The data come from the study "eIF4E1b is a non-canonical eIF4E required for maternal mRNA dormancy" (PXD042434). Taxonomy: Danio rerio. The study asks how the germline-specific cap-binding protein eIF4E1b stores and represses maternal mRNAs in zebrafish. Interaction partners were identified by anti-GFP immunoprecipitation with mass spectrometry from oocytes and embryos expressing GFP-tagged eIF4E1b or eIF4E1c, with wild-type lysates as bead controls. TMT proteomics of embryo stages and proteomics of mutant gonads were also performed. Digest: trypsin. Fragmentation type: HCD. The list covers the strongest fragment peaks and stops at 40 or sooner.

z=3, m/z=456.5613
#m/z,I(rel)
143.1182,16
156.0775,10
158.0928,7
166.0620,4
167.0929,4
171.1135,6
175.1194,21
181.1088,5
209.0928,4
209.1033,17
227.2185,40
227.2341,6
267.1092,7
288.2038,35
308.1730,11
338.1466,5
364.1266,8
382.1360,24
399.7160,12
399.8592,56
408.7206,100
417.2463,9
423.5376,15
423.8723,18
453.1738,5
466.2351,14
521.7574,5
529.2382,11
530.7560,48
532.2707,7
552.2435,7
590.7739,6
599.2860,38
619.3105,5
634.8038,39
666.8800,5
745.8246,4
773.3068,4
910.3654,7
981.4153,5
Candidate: VAHEDQRDEIR - confident
Calculated mass: 1366.6589 Da
Precursor mass error: +2.3 ppm
Protein: WD repeat-containing protein 46 (wdr46, Q6PGU5)
Protein positions: 539-549
Observed mass: 1366.662 Da
Fragment annotation:
143.12 a2
158.09 y1-NH3
171.11 b2
175.12 y1
181.11 internal AH-CO
209.10 internal AH
267.11 internal HE
288.20 y2
308.17 b3
338.15 internal AHE
364.13 internal HED-H2O
382.14 internal HED
399.72 y6-H2O^2
399.86 y9^3
408.72 y6^2
417.25 y3
423.54 y10^3
423.87 y10^3 M+1
453.17 internal AHED
466.24 y7^2
529.24 internal EDQR
530.76 y8^2
532.27 y4
552.24 b5
590.77 y9-NH3^2
599.29 y9^2
634.80 y10^2